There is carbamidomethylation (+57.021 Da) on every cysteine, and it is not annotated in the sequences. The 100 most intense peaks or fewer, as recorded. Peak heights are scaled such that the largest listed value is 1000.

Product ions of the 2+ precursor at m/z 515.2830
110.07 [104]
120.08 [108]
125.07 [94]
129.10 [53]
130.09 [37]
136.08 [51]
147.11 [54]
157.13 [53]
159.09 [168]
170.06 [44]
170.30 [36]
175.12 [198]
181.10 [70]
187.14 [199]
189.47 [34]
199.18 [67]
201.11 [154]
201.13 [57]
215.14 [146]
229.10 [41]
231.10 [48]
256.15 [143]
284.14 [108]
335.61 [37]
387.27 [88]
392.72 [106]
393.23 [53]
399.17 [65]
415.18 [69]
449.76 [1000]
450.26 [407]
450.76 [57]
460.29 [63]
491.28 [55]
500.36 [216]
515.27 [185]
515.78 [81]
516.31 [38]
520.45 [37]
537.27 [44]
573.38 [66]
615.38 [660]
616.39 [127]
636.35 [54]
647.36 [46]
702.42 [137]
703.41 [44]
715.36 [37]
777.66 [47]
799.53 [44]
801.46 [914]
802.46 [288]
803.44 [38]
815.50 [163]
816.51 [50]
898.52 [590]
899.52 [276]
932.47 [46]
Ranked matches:
#1 MPWDIVIR: 0.99
Molecular formula: C48H76N12O11S
Theoretical neutral mass: 1028.5477 Da
Explained intensity: 68%
Bond coverage: 6 of 7
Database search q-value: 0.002
Organism: Mus musculus
Observed mass: 1028.551 Da
Peak assignments: immonium W at 159.09, y1 at 175.12, a2 at 201.11, b2 at 229.10, int PW-CO at 256.15, int PW at 284.14, y3 at 387.27, y6-NH3 2+ at 392.72, int PWD at 399.17, b3 at 415.18, y7 2+ at 449.76, y7 2+ iso1 at 450.26, y7 2+ iso2 at 450.76, y4 at 500.36, y5 at 615.38, y5 iso1 at 616.39, y6 at 801.46, y6 iso1 at 802.46, y7 at 898.52, y7 iso1 at 899.52

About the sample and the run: Species of origin: Mus musculus. Sample conditions: material: primary myoblasts; genotype: floxed control (Tnf flox); time: 2 days differentiation; extract: nuclear protein fraction. The enzyme used for digestion was trypsin. Instrument used: Orbitrap Exploris 480. Fragmentation used: HCD.